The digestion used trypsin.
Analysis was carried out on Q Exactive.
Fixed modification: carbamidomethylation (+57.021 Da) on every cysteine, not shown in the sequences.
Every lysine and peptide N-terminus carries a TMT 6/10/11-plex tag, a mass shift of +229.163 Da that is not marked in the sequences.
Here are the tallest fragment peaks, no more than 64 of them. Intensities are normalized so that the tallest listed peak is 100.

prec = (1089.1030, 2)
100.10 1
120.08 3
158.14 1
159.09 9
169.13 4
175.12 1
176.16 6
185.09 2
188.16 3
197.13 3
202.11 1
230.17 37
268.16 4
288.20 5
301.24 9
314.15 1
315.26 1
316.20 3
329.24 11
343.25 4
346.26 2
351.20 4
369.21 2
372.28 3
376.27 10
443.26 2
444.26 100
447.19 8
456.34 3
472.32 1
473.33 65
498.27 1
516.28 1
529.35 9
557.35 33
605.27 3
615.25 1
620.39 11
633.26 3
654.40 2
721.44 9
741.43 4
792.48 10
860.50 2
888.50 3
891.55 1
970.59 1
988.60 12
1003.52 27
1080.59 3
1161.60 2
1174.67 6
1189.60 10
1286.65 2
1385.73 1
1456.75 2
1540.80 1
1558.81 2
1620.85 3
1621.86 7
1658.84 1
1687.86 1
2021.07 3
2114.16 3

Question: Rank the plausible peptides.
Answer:
1) VDIPSFDWPVATFPK	99%

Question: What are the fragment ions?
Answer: [(120.08, "Imm-F"), (159.09, "Imm-W"), (169.13, "internal PV-28"), (185.09, "internal PS"), (197.13, "internal PV"), (230.17, "tag ion"), (268.16, "internal PVA"), (301.24, "a1"), (329.24, "b1"), (369.21, "internal PVAT"), (376.27, "y1"), (444.26, "b2"), (447.19, "internal PSFD"), (473.33, "y2"), (516.28, "internal PVATF"), (529.35, "a3"), (557.35, "b3"), (620.39, "y3"), (633.26, "internal PSFDW"), (654.40, "b4"), (721.44, "y4"), (741.43, "b5"), (792.48, "y5"), (860.50, "a6"), (888.50, "b6"), (891.55, "y6"), (970.59, "y7-18"), (988.60, "y7"), (1003.52, "b7"), (1080.59, "precursor-17(2+)"), (1161.60, "a8"), (1174.67, "y8"), (1189.60, "b8"), (1286.65, "b9"), (1385.73, "b10"), (1456.75, "b11"), (1620.85, "y12")]

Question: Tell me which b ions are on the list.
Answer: b1, b2, b3, b4, b5, b6, b7, b8, b9, b10 and b11.

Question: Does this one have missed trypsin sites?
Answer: No.